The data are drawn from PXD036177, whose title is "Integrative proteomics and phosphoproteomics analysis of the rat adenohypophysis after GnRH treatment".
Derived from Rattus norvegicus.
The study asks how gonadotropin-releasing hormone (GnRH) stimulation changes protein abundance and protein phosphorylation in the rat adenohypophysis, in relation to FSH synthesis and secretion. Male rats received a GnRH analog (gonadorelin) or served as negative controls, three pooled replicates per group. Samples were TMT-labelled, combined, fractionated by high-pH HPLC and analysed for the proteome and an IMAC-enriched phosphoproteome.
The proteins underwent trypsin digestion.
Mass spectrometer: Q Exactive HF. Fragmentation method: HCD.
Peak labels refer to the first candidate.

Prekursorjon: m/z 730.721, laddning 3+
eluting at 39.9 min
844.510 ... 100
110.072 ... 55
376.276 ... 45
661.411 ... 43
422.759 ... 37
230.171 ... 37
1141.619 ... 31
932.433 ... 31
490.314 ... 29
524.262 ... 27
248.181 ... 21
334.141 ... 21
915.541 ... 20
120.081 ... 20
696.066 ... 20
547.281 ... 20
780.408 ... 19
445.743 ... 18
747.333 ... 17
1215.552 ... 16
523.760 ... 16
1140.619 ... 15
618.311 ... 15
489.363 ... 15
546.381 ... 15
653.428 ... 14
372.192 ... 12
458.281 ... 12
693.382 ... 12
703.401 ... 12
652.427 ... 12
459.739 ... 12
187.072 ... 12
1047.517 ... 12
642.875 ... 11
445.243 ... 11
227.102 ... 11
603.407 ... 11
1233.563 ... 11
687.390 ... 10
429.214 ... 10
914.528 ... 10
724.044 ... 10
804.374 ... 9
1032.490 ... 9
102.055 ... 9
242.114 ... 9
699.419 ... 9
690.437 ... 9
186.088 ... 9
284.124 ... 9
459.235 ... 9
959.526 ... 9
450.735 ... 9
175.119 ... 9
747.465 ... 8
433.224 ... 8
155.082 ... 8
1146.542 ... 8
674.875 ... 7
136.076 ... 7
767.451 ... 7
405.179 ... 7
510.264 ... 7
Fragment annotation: 102.055 -> imm E | 230.171 -> whole tag | 242.114 -> int(PGS) | 376.276 -> y1 | 422.759 -> y6(2+) | 458.281 -> b2 | 490.314 -> y2 | 603.407 -> y3 | 618.311 -> b3 | 690.437 -> y4 | 747.465 -> y5 | 804.374 -> b5 | 844.510 -> y6 | 932.433 -> b6 | 1146.542 -> b8 | 1215.552 -> b9-H2O | 1233.563 -> b9
Candidate sequences:
1) [+229.1629]-DIC[+57.0215]EGQVN[+0.9840]SLPGSINK[+229.1629] (prob. 80%)
Neutral mass: 2189.141 Da